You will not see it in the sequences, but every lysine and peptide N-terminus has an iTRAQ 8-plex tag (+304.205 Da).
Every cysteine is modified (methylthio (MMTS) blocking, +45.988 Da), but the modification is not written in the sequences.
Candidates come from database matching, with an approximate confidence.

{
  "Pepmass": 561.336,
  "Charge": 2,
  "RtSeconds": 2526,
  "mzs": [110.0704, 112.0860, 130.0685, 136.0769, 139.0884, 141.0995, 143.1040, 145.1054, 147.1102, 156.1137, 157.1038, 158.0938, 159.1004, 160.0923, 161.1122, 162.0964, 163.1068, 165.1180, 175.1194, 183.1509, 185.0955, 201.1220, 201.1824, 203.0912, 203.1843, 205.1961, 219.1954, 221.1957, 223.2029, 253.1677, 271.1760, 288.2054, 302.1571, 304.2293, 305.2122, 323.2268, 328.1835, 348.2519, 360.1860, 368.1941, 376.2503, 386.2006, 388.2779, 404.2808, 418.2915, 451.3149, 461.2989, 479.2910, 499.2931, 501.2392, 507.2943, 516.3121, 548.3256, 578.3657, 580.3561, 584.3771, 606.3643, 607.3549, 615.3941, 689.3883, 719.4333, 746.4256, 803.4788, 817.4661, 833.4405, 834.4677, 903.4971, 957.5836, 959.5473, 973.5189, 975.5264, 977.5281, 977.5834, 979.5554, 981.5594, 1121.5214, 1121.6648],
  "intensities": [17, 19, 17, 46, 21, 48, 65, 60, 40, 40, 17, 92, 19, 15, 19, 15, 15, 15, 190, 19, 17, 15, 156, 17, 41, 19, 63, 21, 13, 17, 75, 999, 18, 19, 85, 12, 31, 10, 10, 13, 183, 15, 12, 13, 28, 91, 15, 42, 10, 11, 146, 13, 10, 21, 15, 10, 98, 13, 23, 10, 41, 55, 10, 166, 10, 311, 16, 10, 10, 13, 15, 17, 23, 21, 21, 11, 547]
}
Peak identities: 288.2054 y2+, 1121.6648 precursor+, 834.4677 b5+, 175.1194 y1+, 376.2503 b1+, 507.2943 b2+, 606.3643 b3+, 158.0938 y1-NH3+, 305.2122 intact tag, 271.1760 y2-NH3+, 746.4256 y6+, 479.2910 a2+, 719.4333 b4+, 615.3941 y5+, 578.3657 a3+, 112.0860 Imm-R-NH3, 386.2006 y3-NH3+, 516.3121 y4+, 348.2519 a1+, 499.2931 y4-NH3+
Top candidate: AMVLDLR (prob. 99%)
PTMs: only the fixed ones | Molecular formula: C42[13C]7H88N13[15N]O13S | Monoisotopic mass: 1120.6581 Da | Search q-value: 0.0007 | Taxon: Homo sapiens | Neutral mass: 1120.657 Da | Order not fixed by the main ion series: none

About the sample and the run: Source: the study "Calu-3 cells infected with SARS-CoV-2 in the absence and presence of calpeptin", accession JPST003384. The sample material stems from Homo sapiens. Recorded for this sample: strain: Calu-3; material: cells. The protein sample was treated with trypsin for digestion. Acquisition was done on TripleTOF 5600.